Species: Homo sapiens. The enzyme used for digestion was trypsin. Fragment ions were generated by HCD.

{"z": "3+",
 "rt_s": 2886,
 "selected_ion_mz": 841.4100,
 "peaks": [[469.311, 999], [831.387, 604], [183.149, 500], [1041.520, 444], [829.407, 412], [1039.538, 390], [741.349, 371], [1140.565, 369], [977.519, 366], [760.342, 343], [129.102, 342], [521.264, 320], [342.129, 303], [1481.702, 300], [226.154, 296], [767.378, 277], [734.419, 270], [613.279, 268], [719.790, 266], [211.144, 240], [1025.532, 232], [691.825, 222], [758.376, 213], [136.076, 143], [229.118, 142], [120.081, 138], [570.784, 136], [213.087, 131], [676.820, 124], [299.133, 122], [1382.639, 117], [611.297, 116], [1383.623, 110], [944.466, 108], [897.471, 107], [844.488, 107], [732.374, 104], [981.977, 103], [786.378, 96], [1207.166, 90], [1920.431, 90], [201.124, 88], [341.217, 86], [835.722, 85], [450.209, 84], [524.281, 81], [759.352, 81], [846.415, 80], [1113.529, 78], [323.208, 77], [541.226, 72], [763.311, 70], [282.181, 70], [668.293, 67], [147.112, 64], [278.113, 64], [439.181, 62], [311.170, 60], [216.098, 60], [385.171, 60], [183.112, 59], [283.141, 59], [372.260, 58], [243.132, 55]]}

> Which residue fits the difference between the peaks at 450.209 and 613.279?
The spacing of 163.070 matches tyrosine (Y), whose residue mass is 163.063.

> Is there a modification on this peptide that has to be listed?
Yes, oxidation on M20.

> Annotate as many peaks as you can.
* 450.209 = y4+
* 613.279 = y5+
* 760.342 = y6+
* 831.387 = y7+
* 944.466 = y8+
* 1041.520 = y9+
* 521.264 = y9++
* 1382.639 = y12+
* 691.825 = y12++
* 226.154 = b2+
* 323.208 = b3+
* 524.281 = b5+
* 311.170 = b6++
* 734.419 = b7+
* 897.471 = b8+
* 1140.565 = b10+
* 570.784 = b10++
* 676.820 = b12++
* 1481.702 = b13+
* 741.349 = b13++
* 846.415 = b15++
* 767.378 = y7-CH4SO+
* 977.519 = y9-CH4SO+
* 835.722 = precursor-NH3+++
* 183.149 = internal PI-CO
* 211.144 = internal PI
* 213.087 = internal PD
* 278.113 = internal YN
* 282.181 = internal PIA
* 299.133 = internal PSN
* 342.129 = internal EPD
* 439.181 = internal PDEP
* 120.081 = imm F
* 136.076 = imm Y

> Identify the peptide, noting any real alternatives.
PKPSNPIYNEPDEPIAFYAM(+15.99)GR (firm)

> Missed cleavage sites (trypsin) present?
None were missed.